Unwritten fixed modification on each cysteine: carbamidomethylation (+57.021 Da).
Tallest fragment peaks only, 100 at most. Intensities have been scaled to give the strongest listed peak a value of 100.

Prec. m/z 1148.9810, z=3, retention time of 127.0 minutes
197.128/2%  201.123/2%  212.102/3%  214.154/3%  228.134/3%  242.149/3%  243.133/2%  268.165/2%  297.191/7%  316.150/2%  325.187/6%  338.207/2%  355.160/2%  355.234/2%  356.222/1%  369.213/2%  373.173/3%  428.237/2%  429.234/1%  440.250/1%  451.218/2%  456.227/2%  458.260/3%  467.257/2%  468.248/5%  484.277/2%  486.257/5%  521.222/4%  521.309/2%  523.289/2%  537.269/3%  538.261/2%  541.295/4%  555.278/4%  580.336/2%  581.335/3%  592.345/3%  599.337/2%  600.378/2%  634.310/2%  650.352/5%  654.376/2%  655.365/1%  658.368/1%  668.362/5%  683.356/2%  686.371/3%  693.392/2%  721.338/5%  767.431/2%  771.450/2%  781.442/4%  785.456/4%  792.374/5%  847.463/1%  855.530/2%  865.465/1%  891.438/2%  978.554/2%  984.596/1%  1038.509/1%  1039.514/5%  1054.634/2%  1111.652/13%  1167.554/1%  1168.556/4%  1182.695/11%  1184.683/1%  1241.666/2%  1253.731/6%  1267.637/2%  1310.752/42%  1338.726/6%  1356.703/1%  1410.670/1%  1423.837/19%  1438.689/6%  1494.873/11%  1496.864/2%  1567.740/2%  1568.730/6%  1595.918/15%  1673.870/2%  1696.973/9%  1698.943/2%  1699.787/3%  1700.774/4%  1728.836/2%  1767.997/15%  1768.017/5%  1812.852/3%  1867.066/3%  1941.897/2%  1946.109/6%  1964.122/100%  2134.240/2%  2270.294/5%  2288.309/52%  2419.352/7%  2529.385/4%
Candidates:
* GLDSLLSIVQMPGGIPVATTAIGAAGAK(+70.04)NAGILAAR (confidence 45%)
* GIDSLLSIVQMPGGIPVATTAIGAAGAK(+70.04)NAGILAAR (confidence 45%)
I/L variants: identical fragment masses.
Precursor neutral mass: 3443.921 Da
Assigned peaks (first sequence): 1964.122: y21, 2288.309: y25, 1310.752: y14, 1423.837: y15, 1595.918: y17, 1111.652: y11, 1494.873: y16, 1182.695: y12, 1696.973: y18, 2419.352: y26, 1253.731: y13, 325.187: internal-PGGI, 1946.109: y21-18, 2270.294: y25-18, 668.362: b7-18, 1768.017: y19, 486.257: b5, 468.248: b5-18, 2529.385: y27-18, 785.456: y8, 541.295: internal-PVATTA, 781.442: b8-18, 686.371: b7, 242.149: internal-AIG, 373.173: b4, 581.335: b6-18, 212.102: internal-PGG, 228.134: internal-VQ, 1867.066: y20, 458.260: a5, 521.309: internal-PGGIPV, 600.378: y6, 1054.634: y10, 355.234: internal-AGIL, 599.337: b6, 369.213: internal-PVAT, 197.128: internal-PV, 201.123: internal-SL, 456.227: internal-VQMP, 2134.240: y23, 316.150: internal-LDS, 355.160: b4-18, 268.165: internal-GIP, 429.234: internal-LDSL

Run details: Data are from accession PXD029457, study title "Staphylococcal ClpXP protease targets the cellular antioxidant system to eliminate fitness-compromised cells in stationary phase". The sample under study is from Staphylococcus aureus. For digestion, trypsin was used. Run on Orbitrap Fusion Lumos.